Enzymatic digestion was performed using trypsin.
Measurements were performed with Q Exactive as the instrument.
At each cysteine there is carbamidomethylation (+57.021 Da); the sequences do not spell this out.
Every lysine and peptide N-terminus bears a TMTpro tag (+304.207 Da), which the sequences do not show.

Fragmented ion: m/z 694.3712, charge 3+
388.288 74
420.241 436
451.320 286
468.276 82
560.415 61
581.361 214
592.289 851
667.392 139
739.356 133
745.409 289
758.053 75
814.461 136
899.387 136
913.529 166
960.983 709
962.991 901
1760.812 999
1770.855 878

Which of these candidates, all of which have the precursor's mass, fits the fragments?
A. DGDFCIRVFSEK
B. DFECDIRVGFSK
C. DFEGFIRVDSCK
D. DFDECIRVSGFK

The answer is A.

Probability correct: 0.99
Fragment matches:
451.320  y1
667.392  y3
814.461  y4
913.529  y5
745.409  y9(2+)
420.241  b1
592.289  b3
739.356  b4
899.387  b5